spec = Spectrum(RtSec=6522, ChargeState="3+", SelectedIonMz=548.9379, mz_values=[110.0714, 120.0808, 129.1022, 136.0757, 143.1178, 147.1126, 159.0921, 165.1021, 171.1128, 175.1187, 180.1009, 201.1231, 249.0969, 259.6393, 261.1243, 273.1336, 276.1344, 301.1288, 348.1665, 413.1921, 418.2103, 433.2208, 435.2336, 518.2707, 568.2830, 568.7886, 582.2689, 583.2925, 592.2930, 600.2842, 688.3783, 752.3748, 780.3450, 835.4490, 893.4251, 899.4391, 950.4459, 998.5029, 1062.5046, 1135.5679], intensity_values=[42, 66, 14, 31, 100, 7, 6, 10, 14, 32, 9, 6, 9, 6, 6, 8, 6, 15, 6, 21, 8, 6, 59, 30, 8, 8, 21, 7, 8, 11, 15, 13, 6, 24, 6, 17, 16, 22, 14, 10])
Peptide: GIFQHYFGIM(ox)PYR (confident)
Modified residues: oxidation on M10
Molecular formula: C79H109N19O18S
Theoretical neutral mass: 1643.7919 Da
Error: +0.0 ppm
Intensity explained: 87%
Backbone bonds with an ion: 9 of 12
Source protein: 2-acylglycerol O-acyltransferase 1 (Mogat1, Q91ZV4)
Measured neutral mass: 1643.792 Da
Order taken from the database: G1-I2, F3-Q4, P11-Y12
Fragment matches: 110.0714 is imm H, 120.0808 is imm F, 136.0757 is imm Y, 143.1178 is a2, 171.1128 is b2, 175.1187 is y1, 261.1243 is internal-IM(ox), 273.1336 is internal-HY-CO, 276.1344 is internal-FQ, 301.1288 is internal-HY, 413.1921 is internal-FQH, 418.2103 is y3-NH3, 435.2336 is y3, 518.2707 is y4-CH4SO, 568.2830 is y9-CH4SO^2, 568.7886 is y9-CH4SO^2 13C, 582.2689 is y4, 583.2925 is b5, 600.2842 is y9^2, 688.3783 is y6-CH4SO, 752.3748 is y6, 835.4490 is y7-CH4SO, 893.4251 is b7, 899.4391 is y7, 950.4459 is b8, 998.5029 is y8-CH4SO, 1062.5046 is y8, 1135.5679 is y9-CH4SO

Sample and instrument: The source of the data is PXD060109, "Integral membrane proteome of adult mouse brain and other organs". This one is from Mus musculus. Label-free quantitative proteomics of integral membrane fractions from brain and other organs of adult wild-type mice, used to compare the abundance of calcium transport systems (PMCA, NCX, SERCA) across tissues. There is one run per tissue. Conditions of this sample: genotype: wild type; material: kidney; extract: integral membrane fraction (carbonate-extracted); time: adult. The digest was prepared with trypsin.